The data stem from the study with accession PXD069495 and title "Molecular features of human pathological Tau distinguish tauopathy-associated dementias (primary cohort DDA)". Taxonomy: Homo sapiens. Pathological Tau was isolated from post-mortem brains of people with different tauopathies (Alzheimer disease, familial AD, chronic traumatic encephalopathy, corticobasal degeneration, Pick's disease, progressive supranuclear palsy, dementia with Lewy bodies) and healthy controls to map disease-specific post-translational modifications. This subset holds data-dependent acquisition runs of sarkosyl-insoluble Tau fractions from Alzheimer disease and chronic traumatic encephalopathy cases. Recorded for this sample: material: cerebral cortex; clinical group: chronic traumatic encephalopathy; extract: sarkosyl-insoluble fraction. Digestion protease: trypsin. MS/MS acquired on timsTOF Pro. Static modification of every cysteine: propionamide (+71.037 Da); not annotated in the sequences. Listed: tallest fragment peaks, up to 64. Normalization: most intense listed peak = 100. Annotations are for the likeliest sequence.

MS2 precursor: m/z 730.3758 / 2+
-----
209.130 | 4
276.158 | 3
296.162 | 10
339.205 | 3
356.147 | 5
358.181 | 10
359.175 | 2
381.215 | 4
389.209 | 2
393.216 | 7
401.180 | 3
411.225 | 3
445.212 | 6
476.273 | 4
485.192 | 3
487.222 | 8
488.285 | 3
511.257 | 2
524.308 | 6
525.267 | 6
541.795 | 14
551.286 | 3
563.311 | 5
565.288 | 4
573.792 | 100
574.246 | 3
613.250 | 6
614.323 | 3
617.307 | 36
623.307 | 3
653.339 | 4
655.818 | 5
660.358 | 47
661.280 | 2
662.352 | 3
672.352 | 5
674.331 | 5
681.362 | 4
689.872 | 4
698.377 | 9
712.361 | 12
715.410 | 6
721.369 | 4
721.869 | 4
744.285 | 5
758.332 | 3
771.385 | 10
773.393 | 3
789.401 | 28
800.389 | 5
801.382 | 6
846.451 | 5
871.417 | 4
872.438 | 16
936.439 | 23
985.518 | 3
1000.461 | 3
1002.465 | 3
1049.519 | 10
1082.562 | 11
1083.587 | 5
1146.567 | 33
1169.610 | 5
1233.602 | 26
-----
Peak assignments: nothing assigned
Plausible peptides: no confident match
Measured neutral mass: 1458.737 Da